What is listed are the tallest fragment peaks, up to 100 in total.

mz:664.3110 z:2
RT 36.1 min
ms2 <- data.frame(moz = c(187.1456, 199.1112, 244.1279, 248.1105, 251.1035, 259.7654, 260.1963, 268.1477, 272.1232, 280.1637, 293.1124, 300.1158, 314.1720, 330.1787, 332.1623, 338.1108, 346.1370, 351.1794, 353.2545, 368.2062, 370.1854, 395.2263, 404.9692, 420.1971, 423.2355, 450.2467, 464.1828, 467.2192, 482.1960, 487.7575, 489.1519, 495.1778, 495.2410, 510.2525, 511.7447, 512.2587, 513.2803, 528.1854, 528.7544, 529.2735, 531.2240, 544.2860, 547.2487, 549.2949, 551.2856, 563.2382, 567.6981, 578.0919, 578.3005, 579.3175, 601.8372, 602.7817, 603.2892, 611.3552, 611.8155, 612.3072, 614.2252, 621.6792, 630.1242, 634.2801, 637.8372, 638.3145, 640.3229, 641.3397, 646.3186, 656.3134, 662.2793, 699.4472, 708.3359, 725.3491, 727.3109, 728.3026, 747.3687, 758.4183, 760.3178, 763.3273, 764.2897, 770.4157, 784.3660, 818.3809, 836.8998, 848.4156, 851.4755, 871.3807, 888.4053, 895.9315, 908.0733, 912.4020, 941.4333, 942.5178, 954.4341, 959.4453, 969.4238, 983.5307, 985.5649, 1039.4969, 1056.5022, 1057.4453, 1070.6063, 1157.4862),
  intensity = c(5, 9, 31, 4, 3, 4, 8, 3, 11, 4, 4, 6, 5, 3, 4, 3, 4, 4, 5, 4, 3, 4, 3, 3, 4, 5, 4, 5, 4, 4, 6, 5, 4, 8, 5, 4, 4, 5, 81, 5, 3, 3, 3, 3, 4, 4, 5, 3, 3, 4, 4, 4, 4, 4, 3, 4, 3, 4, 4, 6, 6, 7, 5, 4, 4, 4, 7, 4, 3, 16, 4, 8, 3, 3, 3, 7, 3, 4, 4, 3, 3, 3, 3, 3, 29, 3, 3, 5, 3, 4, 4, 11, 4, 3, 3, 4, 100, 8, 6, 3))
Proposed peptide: (+57.02)-DVPAYSQDTFK
Certainty: 65%
Other contenders: D(+57.02)VPAYSQDTFK (5%)
Observed mass: 1326.607 Da
Ion assignments, taking the likeliest candidate: 395.2263 -> y(3), 510.2525 -> y(4), 638.3145 -> y(5), 725.3491 -> y(6), 888.4053 -> y(7), 959.4453 -> y(8), 1056.5022 -> y(9), 528.7544 -> y(9)²⁺, 272.1232 -> b(2), 603.2892 -> b(5), 818.3809 -> b(7), 871.3807 -> y(7)-NH3, 941.4333 -> y(8)-H2O, 244.1279 -> a(2), 251.1035 -> int. YS, 332.1623 -> int. PAY, 547.2487 -> int. PAYSQ, 662.2793 -> int. PAYSQD

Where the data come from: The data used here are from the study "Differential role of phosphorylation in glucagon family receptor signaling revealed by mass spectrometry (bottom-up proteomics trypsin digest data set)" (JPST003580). The sample derives from Homo sapiens. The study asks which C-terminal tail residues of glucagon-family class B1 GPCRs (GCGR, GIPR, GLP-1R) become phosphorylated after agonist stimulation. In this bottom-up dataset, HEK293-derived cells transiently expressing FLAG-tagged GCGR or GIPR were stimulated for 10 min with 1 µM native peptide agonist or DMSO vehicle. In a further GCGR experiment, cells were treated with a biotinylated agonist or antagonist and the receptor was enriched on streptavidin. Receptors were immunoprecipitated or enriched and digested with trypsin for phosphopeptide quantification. Conditions of this sample: strain: FreeStyle 293-F; material: cells; treatment: vehicle (DMSO); time: 10 min. The protease here was trypsin.